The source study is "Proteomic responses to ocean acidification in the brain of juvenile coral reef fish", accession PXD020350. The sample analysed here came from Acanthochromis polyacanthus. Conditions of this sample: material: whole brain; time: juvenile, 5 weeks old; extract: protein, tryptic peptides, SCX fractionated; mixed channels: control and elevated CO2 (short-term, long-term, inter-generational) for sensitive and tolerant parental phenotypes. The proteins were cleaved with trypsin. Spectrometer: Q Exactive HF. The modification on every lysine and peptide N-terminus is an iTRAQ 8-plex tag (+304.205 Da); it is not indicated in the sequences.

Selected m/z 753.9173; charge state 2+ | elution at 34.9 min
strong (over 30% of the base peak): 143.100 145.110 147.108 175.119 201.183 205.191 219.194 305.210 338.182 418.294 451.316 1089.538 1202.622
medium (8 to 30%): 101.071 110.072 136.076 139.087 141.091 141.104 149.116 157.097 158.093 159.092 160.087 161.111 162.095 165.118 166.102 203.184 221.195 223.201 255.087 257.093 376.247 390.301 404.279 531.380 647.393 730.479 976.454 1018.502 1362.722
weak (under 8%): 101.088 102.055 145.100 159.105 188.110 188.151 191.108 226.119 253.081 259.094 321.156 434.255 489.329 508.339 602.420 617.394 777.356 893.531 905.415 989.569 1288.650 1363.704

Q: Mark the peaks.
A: y1 +R 175.119, y2 +Y 338.182, y5 +YFE 777.356, y6 +Q 905.415, y7 +A 976.454, y8 +L 1089.538, b1 +L 418.294, b2 +L 531.380, b3 +A 602.420, b4 +Q 730.479, b5 +Y 893.531, y1-NH3 158.093, y2-NH3 321.156, a1 390.301, imm(Q) 101.071, imm(E) 102.055, imm(Y) 136.076, tag ion 305.210

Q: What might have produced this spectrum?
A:
- LLAQYFEYR (high, 99%)

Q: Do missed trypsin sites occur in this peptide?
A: None.